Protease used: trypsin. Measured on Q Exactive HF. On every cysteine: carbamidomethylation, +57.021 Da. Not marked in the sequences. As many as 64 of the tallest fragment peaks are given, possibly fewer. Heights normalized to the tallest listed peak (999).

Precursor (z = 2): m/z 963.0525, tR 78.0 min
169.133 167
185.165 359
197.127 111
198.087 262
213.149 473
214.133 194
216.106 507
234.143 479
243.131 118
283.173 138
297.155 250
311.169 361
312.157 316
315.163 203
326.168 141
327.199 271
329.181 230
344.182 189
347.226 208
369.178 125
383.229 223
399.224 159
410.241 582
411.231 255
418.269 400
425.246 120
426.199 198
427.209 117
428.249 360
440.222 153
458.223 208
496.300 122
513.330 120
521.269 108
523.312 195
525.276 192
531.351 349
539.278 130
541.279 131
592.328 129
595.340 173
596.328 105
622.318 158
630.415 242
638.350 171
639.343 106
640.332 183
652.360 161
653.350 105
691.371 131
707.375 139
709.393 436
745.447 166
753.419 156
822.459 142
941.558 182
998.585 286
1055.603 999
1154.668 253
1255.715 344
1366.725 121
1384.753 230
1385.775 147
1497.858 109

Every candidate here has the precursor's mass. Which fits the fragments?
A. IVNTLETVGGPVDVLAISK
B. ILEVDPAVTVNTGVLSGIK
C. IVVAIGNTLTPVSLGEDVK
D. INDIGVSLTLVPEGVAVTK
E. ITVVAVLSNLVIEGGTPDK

Answer: A
Ion types: b and y; matched: 15 for A, 0 for B, 0 for C, 2 for D and 0 for E.

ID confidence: confident
What each peak is:
169.13,int. PV-CO
185.17,a2
197.13,int. PV
234.14,y2
243.13,int. LE
297.16,int. VNT-H2O
311.17,int. VGGP
315.16,int. VNT
326.17,int. TLE-H2O
327.20,b3
329.18,int. NTL
344.18,int. TLE
347.23,y3
399.22,int. DVLA
410.24,b4-H2O
418.27,y4
428.25,b4
458.22,int. NTLE
513.33,y5-H2O
523.31,b5-H2O
531.35,y5
595.34,int. PVDVLA
630.42,y6
652.36,b6-H2O
653.35,b6-NH3
745.45,y7
753.42,b7-H2O
941.56,y9
998.59,y10
1055.60,y11
1154.67,y12
1255.72,y13
1366.73,y14-H2O
1384.75,y14
1497.86,y15